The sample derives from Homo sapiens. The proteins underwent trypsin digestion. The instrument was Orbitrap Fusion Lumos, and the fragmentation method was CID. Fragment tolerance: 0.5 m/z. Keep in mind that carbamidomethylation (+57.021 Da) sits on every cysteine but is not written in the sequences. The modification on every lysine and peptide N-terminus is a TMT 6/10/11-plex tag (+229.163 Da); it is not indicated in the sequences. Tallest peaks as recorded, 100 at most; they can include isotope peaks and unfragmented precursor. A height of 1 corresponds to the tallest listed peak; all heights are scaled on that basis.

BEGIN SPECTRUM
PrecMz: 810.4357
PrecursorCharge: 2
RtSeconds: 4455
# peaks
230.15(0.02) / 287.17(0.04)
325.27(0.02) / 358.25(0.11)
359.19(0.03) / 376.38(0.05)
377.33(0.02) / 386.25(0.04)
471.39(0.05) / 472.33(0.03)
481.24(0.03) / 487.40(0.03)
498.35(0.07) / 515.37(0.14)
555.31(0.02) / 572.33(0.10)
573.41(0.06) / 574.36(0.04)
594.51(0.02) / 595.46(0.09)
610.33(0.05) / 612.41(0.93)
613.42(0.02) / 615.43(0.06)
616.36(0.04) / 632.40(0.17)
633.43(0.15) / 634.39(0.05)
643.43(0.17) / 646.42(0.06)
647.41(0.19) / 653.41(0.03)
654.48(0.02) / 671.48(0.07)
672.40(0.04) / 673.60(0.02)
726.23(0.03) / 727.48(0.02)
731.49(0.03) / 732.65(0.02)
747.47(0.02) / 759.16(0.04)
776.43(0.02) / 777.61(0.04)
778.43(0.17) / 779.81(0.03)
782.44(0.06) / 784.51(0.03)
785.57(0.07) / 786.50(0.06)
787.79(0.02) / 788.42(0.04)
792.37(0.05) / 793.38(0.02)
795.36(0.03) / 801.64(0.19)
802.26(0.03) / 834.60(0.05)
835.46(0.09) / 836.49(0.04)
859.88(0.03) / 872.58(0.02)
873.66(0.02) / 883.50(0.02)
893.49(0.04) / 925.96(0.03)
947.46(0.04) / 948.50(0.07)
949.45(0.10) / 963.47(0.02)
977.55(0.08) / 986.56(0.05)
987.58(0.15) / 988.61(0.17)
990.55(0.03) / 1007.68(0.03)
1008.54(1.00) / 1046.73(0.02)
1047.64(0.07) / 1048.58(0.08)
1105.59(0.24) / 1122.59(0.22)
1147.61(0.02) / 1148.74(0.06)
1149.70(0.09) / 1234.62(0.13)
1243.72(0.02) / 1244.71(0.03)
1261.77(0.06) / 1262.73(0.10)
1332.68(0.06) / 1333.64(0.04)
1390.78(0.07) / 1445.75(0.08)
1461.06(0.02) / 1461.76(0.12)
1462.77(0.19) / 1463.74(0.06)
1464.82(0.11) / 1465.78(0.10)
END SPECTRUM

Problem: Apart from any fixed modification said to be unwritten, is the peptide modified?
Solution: No modification to report.

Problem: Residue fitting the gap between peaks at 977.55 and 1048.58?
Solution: A difference of 71.03 is observed; it matches alanine (A), residue mass 71.04.

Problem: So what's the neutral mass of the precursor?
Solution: 1618.857 Da, obtained as 2 × (m/z − 1.00728).

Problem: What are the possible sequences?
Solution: GVEGAYSDNPIIR
P(correct): 99%
Alternatives: none

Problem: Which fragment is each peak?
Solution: b8 = 1008.54, y5 = 612.41, y10 = 1105.59, b9 = 1122.59, precursor-18(2+) = 801.64, a6 = 778.43, b5 = 643.43, b3 = 515.37, y11 = 1234.62, a2 = 358.25, b4 = 572.33, y5-17 = 595.46, y8 = 977.55, y9 = 1048.58, b12 = 1445.75, y4 = 498.35, a5 = 615.43, b11 = 1332.68, b7 = 893.49, b2 = 386.25, b6-18 = 788.42, b1 = 287.17, b8-18 = 990.55, a3 = 487.40, y5-18 = 594.51, y6 = 727.48, y5 M+1 = 613.42

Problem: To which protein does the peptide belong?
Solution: N-acetylglucosamine-1-phosphotransferase subunits alpha/beta (GNPTAB, Q3T906), residues 575 to 587.